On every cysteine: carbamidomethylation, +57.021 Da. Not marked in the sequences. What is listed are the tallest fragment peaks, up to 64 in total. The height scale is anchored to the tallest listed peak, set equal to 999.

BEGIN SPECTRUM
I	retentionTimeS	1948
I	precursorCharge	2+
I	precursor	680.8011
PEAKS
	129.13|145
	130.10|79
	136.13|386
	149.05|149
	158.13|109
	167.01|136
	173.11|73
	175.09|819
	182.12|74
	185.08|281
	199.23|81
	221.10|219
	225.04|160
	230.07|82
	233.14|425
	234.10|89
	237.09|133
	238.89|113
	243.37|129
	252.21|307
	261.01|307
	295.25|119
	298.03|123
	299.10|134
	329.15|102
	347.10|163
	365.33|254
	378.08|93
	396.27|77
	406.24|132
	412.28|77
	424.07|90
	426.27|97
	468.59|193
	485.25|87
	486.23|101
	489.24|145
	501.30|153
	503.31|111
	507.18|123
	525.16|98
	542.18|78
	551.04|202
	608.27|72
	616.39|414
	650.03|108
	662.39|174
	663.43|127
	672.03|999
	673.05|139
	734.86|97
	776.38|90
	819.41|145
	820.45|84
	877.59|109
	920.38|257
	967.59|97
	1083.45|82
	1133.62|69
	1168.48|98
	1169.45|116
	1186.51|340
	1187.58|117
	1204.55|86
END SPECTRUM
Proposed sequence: EMYTFADRGDR (high, 99%)
Error: -0.1 ppm; Matched intensity: 49%; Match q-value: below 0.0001; Organism: Mycolicibacterium smegmatis; Residues whose order the peaks leave open: F5-D7, G9-D10
Matched peaks: 136.13 = imm. Y | 175.09 = y1+ | 233.14 = a2+ | 261.01 = b2+ | 329.15 = y3-H2O+ | 347.10 = y3+ | 396.27 = a3+ | 424.07 = b3+ | 485.25 = y4-H2O+ | 486.23 = y4-NH3+ | 503.31 = y4+ | 507.18 = b4-H2O+ | 525.16 = b4+ | 616.39 = y10++ | 672.03 = prec-H2O++ | 920.38 = y8-NH3+ | 1083.45 = y9-NH3+ | 1168.48 = b10-H2O+ | 1169.45 = b10-NH3+ | 1186.51 = b10+ | 1187.58 = b10+ 13C

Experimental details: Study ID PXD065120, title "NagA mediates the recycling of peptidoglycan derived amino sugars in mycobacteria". Sample origin: Mycolicibacterium smegmatis. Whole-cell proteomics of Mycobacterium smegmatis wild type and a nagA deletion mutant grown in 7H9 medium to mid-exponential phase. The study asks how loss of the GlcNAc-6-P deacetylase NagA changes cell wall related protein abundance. Recorded for this sample: material: whole cells; medium: Middlebrook 7H9; time: mid-exponential phase (OD600 0.8); genotype: wild type. Digestion enzyme: trypsin. Acquisition was done on Orbitrap Fusion. Fragments were measured at unit resolution, so match them within 0.5 m/z.